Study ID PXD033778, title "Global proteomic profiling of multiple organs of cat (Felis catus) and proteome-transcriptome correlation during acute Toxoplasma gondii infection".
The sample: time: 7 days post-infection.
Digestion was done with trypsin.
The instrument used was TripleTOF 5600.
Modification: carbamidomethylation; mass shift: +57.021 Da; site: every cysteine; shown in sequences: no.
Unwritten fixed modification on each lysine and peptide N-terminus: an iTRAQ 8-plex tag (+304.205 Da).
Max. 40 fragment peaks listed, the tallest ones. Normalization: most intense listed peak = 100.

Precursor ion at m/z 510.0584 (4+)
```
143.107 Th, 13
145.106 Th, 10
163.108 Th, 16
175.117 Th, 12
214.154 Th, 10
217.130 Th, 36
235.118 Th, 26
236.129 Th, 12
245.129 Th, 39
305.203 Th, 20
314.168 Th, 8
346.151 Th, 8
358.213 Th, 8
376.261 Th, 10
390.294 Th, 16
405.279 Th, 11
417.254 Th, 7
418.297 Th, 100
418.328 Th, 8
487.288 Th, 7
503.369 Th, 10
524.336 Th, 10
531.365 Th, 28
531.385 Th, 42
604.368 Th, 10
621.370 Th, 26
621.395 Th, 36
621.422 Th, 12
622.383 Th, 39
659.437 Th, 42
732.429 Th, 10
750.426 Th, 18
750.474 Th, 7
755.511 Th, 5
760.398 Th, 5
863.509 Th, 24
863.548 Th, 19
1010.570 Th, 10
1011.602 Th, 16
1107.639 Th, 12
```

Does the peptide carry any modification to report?
Modifications to report: none.

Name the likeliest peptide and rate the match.
LLQIASPFLEPHLVR, probability 0.99

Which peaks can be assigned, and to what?
y1+ 175.12; int PH 235.12; int PF 245.13; int PFL 358.21; a1+ 390.29; b1+ 418.30; y4+ 524.34; b2+ 531.39; y5-NH3+ 604.37; y5+ 621.40; b3+ 659.44; y6-H2O+ 732.43; y6+ 750.43; b4-NH3+ 755.51; y7+ 863.51; y8+ 1010.57; y9+ 1107.64

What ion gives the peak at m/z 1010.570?
m/z 1010.570 corresponds to y8+, i.e. the last 8 residues (FLEPHLVR), charge 1+.